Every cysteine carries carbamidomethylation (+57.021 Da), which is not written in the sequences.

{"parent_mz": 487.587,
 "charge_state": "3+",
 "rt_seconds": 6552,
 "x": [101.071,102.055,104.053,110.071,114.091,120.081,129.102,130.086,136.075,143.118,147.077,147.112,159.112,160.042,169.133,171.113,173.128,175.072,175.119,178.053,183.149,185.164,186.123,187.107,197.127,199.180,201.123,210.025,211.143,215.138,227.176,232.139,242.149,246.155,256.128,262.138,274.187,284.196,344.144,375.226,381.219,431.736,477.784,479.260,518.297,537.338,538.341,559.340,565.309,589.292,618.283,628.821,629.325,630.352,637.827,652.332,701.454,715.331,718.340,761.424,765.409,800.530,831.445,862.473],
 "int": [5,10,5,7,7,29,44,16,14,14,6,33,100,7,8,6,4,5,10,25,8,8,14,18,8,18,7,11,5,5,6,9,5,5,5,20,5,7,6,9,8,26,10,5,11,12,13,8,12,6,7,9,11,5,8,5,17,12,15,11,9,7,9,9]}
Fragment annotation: 147.11: y1, 262.14: y2, 375.23: y3, 831.45: y7, 637.83: y11^2, 187.11: b2, 129.10: y1-H2O, 130.09: y1-NH3, 628.82: y11-H2O^2, 159.11: a2, 344.14: int(IDD), 102.06: Imm-E, 629.33: y11-H2O^2 13C
Sequences that fit:
1. SVEEGKIDDILDK (prob. 90%)
Modifications: none; Formula: C62H105N15O25; Theoretical neutral mass: 1459.7406 Da; Intensity explained: 37%; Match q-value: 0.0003; Protein match: Synapse-associated protein 1 (Syap1, Q9D5V6); Organism: Mus musculus; Observed mass: 1459.739 Da; Stretches of unproven order: S1-V2, E3-K6, I7-I10

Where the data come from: Species in the dataset: Homo sapiens and Mus musculus. Experimental condition: material: heart; time: neonatal (postnatal day 1); extract: mitochondria-enriched protein extract. The proteins were cleaved with trypsin. Tandem mass spectra were obtained on Q Exactive.